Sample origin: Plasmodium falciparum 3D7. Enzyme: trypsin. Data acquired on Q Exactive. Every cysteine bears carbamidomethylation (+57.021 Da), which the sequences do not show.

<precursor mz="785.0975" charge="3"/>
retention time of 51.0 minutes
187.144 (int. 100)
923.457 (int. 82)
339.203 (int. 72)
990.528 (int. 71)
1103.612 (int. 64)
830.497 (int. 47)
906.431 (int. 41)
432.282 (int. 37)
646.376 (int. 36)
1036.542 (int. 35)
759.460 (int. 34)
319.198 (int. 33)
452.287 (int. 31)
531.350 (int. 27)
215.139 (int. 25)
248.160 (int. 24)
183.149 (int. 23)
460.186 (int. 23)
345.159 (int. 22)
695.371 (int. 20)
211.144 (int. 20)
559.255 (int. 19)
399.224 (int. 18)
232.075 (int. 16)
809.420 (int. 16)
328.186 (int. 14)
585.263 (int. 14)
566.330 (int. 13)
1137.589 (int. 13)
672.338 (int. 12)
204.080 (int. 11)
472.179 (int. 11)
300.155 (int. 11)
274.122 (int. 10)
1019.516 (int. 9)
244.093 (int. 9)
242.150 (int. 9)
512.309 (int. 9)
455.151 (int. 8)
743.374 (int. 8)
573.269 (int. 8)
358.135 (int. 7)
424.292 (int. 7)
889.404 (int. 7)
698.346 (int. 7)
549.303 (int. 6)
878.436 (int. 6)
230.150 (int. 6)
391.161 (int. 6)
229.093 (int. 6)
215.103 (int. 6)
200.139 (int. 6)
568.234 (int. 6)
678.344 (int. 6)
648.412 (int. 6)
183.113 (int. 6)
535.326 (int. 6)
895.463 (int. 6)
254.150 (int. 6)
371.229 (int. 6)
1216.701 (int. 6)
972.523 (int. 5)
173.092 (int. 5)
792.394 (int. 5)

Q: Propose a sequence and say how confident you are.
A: TIPLQINENNILCAIDVLATK (0.99)

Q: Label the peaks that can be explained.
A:
internal AT 173.092
internal IP-CO 183.149
a(2) 187.144
internal CA-CO 204.080
internal IP 211.144
internal DV 215.103
b(2) 215.139
internal NN 229.093
y(2)-H2O 230.150
internal CA 232.075
internal LQ 242.150
internal NE 244.093
y(2) 248.160
internal LC 274.122
internal AID 300.155
y(3) 319.198
internal IDV 328.186
internal PLQ 339.203
internal LCA 345.159
internal NEN 358.135
y(7)-H2O^2 371.229
internal AIDV 399.224
y(4) 432.282
internal IPLQ 452.287
internal CAID 460.186
internal NENN 472.179
y(5) 531.350
b(5)-H2O 535.326
internal PLQIN 566.330
y(6) 646.376
b(6)-H2O 648.412
internal PLQINE 695.371
y(7) 759.460
y(8) 830.497
y(9)-H2O 972.523
y(9) 990.528
y(10) 1103.612
b(10) 1137.589
y(11) 1216.701

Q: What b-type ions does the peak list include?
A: b2 and b10.

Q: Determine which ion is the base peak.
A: At m/z 187.144 the ion is a(2), which denotes the first 2 residues (TI), charge 1+, minus CO.

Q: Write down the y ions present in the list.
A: y2, y3, y4, y5, y6, y7, y8, y9, y10 and y11.

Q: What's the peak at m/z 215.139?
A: m/z 215.139, ion b(2), the first 2 residues (TI), charge 1+.